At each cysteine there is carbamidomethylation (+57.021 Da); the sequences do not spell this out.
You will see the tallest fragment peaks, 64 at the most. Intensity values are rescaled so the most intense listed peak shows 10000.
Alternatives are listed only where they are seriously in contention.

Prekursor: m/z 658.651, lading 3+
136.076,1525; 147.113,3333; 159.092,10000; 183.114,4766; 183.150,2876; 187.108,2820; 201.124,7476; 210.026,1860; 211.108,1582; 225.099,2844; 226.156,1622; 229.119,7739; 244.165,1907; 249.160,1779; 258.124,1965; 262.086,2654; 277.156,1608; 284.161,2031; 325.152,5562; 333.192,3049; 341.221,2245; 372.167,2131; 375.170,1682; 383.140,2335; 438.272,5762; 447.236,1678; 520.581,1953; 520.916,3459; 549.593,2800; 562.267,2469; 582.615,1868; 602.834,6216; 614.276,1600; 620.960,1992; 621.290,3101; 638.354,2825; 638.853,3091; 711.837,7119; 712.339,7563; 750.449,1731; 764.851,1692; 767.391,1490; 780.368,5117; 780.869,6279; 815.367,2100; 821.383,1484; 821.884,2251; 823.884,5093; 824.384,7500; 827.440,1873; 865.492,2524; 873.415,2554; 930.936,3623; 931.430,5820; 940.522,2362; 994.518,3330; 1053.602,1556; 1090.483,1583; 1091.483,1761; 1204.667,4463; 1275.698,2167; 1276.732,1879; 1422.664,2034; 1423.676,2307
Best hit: IDVSHGLEDREFENWK 99%
Modified residues: none
Formula: C87H128N24O29
Calculated monoisotopic mass: 1972.9279 Da
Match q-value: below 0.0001
Organism: Gibberella zeae
Neutral mass: 1972.931 Da
What each peak is:
y1+	147.113
imm(W)	159.092
a2+	201.124
b2-H2O+	211.108
b2+	229.119
y2+	333.192
y3+	447.236
y13+++	549.593
y8++	562.267
y14+++	582.615
y15+++	620.960
y15+++ isotope	621.290
y11++	711.837
y11++ isotope	712.339
y12++	780.368
y12++ isotope	780.869
y13-NH3++	815.367
b14++	821.383
b14++ isotope	821.884
y13++	823.884
y13++ isotope	824.384
y14++	873.415
y15++	930.936
y15++ isotope	931.430
y11+	1422.664
y11+ isotope	1423.676

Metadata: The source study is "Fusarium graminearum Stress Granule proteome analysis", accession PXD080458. Sample organism: Fusarium graminearum. The study characterises heat shock-induced stress granule-like structures in the wheat pathogen Fusarium graminearum, using purification followed by RNA-seq and proteomics. Proteins in the stress granule-enriched fraction were compared with whole-cell lysate under heat shock to find putative stress granule components, such as the mRNA export factor FgYra1. Conditions of this sample: extract: stress granule-enriched fraction. Enzyme used for proteolysis: trypsin. Recorded on Q Exactive.